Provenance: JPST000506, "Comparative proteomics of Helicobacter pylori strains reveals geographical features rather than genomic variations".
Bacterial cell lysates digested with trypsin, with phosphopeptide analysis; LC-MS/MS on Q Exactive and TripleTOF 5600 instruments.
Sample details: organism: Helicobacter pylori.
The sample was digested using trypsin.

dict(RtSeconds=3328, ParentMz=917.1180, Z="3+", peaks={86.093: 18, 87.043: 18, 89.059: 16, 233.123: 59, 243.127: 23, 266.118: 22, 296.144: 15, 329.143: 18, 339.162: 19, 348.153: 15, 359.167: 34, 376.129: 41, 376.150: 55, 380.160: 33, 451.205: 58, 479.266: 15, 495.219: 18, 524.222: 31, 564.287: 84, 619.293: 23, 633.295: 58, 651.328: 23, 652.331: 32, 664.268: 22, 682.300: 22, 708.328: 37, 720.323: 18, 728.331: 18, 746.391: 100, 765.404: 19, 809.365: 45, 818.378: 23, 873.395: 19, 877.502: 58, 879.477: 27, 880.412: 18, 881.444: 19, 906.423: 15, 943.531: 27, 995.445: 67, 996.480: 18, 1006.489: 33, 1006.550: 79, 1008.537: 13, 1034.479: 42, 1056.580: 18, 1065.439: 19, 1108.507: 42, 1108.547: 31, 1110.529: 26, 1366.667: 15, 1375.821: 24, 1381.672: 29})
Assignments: 479.266 = y(4)+, 708.328 = y(6)+, 809.365 = y(7)+, 880.412 = y(8)+, 995.445 = y(9)+, 1108.507 = y(10)+, 380.160 = b(3)+, 451.205 = b(4)+, 564.287 = b(5)+, 651.328 = b(6)+, 877.502 = b(8)+, 1006.550 = b(9)+, 1381.672 = b(12)+, 746.391 = b(7)-H2O+, 376.150 = int. PYD
Best match: [Carbamidomethyl]-AHNALSLIEPYDFIIDATDNFNAK (60%) or AH[Carbamidomethyl]NALSLIEPYDFIIDATDNFNAK (10%)
The site of the modification is ambiguous.